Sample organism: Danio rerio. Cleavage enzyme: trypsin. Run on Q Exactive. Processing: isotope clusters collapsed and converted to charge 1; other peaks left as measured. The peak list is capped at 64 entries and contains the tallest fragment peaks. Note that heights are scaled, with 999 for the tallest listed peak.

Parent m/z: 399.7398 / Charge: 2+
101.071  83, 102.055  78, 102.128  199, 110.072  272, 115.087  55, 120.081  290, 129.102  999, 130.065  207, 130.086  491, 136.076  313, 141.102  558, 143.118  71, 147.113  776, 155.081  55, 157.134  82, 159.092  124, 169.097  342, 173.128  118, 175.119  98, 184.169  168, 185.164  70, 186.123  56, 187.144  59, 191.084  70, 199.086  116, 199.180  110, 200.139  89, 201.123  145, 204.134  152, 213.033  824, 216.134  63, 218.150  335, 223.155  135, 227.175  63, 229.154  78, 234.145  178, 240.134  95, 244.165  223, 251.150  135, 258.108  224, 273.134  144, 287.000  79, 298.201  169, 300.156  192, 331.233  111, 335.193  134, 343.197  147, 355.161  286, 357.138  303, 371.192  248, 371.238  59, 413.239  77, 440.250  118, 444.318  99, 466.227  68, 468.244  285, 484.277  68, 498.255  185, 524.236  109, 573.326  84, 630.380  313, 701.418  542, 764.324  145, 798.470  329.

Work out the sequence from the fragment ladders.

The neutral mass of the precursor (m/z 399.7398, 2+) is 797.465 Da.

Starting from water plus a proton (19.018), the y series reads from the C-terminus:
y1 147.113: +128.095 = K
y2 218.150: +71.037 = A
y3 331.233: +113.083 = L/I
y4 444.318: +113.085 = L/I
y ion 630.380: +186.062 = a gap that fits W, or A + D, or E + G (order open)
y ion 701.418: +71.038 = A
What remains between the final y ion and the whole peptide (MH+)? 97.05 = P

The b series is read from the N-terminus and starts from a proton (1.007):
b2 169.097: +168.090 = a gap that fits A + P (order open)
b3 240.134: +71.037 = A
b4 355.161: +115.027 = D
b5 468.244: +113.083 = L/I
Remaining mass between the last b ion and MH+ - H2O: 312.22 = perhaps R + R

Record: peptide PAADLIAK, matched; mass 797.465 Da, calculated. The masses do not tell L from I, so that choice is not read from the ladders.

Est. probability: 99%
Labelled peaks: {"129.102": "y1-H2O", "130.086": "y1-NH3", "141.102": "a2", "147.113": "y1", "169.097": "b2", "200.139": "y2-H2O", "201.123": "y2-NH3", "218.150": "y2", "240.134": "b3", "258.108": "int(AAD)", "300.156": "int(ADL)", "331.233": "y3", "355.161": "b4", "371.192": "int(AADL)", "413.239": "int(ADLI)", "440.250": "a5", "444.318": "y4", "468.244": "b5", "630.380": "y6", "701.418": "y7", "798.470": "prec"}